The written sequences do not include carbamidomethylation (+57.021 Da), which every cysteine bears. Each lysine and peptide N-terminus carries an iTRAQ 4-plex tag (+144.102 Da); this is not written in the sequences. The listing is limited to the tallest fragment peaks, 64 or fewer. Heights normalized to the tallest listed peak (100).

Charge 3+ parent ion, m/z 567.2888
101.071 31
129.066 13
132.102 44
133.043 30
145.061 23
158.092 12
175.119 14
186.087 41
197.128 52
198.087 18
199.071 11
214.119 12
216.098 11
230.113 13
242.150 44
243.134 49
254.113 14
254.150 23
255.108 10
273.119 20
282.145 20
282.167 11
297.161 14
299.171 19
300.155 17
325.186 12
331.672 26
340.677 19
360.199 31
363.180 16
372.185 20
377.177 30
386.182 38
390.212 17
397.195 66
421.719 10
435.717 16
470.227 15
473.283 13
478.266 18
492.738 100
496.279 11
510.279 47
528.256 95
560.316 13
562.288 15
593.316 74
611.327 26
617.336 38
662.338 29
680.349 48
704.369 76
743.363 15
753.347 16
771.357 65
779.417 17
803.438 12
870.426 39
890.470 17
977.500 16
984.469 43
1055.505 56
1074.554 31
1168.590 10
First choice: HDLTCVNALQSGQI
Est. probability: 0.99
Formula: C68[13C]3H118N21[15N]O24S
Calculated monoisotopic mass: 1698.8481 Da
Precursor mass error: -2.1 ppm
Backbone bonds with an ion: 10 of 13
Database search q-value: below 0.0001
Species: Mus musculus
Precursor neutral mass: 1698.845 Da
Residues the ladder does not order: Q10-Q13
Explained peaks:
* 101.07 = imm(Q)
* 132.10 = y1
* 133.04 = imm(C(cam))
* 145.06 = internal SG
* 158.09 = internal NA-28
* 186.09 = internal NA
* 198.09 = internal QS-18
* 214.12 = internal VN
* 216.10 = internal QS
* 242.15 = y2-18
* 243.13 = y2-17
* 255.11 = internal QSG-18
* 273.12 = internal QSG
* 282.17 = b1
* 297.16 = b4-18^2
* 299.17 = y3-18
* 300.16 = y3-17
* 377.18 = b5-18^2
* 386.18 = b5^2
* 397.20 = b2
* 435.72 = b6^2
* 492.74 = b7^2
* 510.28 = b3
* 528.26 = b8^2
* 593.32 = b4-18
* 611.33 = b4
* 743.36 = a5
* 753.35 = b5-18
* 771.36 = b5
* 870.43 = b6
* 984.47 = b7
* 1055.51 = b8
* 1168.59 = b9

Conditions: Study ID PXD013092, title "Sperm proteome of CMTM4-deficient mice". Sample: Mus musculus. Sample details: material: sperm; itraq mix: Cmtm4 knockout and wild type. Protease for the digest: trypsin. Acquisition was done on Q Exactive.